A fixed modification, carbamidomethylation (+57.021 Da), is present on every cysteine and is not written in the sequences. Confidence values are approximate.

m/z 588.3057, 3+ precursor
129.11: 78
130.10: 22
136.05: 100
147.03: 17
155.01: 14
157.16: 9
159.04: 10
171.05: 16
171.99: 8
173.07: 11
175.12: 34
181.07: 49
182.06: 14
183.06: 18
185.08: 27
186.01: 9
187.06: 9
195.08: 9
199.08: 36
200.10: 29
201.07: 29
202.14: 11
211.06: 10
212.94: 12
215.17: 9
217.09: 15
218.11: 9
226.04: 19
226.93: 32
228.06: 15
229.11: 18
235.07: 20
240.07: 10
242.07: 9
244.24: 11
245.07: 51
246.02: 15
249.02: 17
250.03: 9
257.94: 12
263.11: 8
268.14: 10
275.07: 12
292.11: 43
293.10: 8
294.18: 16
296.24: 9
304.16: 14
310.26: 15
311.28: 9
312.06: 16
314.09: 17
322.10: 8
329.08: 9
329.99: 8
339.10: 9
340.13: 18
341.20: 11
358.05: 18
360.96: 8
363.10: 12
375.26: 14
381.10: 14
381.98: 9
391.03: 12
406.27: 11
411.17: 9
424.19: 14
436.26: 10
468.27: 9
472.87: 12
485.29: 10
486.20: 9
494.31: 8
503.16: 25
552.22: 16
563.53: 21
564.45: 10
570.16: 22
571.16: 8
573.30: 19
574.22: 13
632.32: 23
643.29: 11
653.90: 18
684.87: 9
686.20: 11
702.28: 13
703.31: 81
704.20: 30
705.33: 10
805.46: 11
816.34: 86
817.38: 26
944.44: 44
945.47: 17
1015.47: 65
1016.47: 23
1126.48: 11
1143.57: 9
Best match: EDLVYQAKLAEQAER
Assignment confidence: very strong
Modifications: none; Error: +3.1 ppm; Bonds covered: 11 of 14; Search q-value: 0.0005; Neutral mass: 1761.895 Da; Residues the ladder does not order: E1-D2, L3-V4, Q12-A13
Annotation: imm. Y = 136.05, y_1 = 175.12, b_2-H2O = 226.93, b_2 = 245.07, y_2 = 304.16, b_3-H2O = 340.13, y_8++ = 472.87, y_4 = 503.16, y_5 = 632.32, y_11++ = 653.90, y_6 = 703.31, y_6 isotope = 704.20, y_7 = 816.34, y_8 = 944.44, y_8 isotope = 945.47, y_9 = 1015.47, y_9 isotope = 1016.47, y_10 = 1143.57

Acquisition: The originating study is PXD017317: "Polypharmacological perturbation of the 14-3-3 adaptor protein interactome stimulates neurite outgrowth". The sample was sourced from Rattus norvegicus. Conditions of this sample: material: cortical neuron lysate; time: 7 days in vitro; extract: GST-14-3-3 epsilon pull-down. The peptides come from proteins digested with trypsin. Instrument of acquisition: Orbitrap Fusion. The fragment scans are low resolution (about ±0.5 m/z).